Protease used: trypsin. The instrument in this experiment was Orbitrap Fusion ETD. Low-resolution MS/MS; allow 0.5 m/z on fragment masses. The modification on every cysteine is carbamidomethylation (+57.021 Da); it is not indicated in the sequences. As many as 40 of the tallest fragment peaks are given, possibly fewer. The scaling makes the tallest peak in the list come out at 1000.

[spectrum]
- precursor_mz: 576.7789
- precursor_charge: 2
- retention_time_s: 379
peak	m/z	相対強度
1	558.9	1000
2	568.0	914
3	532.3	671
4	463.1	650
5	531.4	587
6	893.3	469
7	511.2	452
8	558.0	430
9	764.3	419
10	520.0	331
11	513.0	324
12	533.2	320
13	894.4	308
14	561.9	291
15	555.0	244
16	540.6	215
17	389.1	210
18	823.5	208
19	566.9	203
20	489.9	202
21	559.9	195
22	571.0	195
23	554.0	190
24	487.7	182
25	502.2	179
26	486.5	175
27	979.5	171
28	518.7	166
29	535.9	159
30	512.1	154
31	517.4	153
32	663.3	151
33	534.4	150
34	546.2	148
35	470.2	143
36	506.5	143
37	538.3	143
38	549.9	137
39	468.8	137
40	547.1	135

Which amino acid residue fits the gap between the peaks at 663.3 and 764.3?
It works out to 101.0, which fits threonine (T) (residue mass 101.0).

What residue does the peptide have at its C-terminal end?
R = arginine.

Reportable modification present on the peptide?
None.

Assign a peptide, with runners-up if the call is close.
MKETNMKDR - 99%

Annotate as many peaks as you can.
568.0 precursor-H2O^2+ | 893.3 y7 | 511.2 y8^2+ | 764.3 y6 | 894.4 y7 isotope | 389.1 b3 | 489.9 b4 or b8^2+ | 663.3 y5

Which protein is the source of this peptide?
SLAM family member 5 (Cd84, Q18PI6), residues 309 to 317.